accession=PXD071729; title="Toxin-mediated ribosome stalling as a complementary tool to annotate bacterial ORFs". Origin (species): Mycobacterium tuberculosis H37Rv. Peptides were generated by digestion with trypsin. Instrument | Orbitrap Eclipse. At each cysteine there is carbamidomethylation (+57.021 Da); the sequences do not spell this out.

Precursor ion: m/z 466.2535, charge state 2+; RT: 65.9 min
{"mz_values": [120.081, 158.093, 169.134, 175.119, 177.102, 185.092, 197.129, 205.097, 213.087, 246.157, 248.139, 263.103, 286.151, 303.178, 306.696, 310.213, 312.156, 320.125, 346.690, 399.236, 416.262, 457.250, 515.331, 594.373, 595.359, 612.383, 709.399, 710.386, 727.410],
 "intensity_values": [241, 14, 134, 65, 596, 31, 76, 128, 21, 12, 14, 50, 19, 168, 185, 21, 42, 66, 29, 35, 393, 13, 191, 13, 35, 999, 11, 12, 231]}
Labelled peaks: y1 at 175.119, y2 at 246.157, y3 at 303.178, y4 at 416.262, y5 at 515.331, y6 at 612.383, y6^2+ at 306.696, y7 at 727.410, b2 at 205.097, b3 at 320.125, y1-NH3 at 158.093, y3-NH3 at 286.151, y4-NH3 at 399.236, y6-NH3 at 595.359, y7-H2O at 709.399, y7-NH3 at 710.386, a2 at 177.102, precursor-H2O^2+ at 457.250, internal PV-CO at 169.134, internal DP-CO at 185.092, internal PV at 197.129, internal DP at 213.087, internal FD at 263.103, internal PVL at 310.213, internal DPV at 312.156, Imm-F at 120.081
ID: GFDPVLGAR (firm, 99%)
Chemical formula: C42H66N12O12
Monoisotopic mass: 930.4923 Da
Precursor mass error: +0.1 ppm
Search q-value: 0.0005
Species: Mycobacterium tuberculosis
Measured neutral mass: 930.492 Da
Order not fixed by the main ion series: G1-F2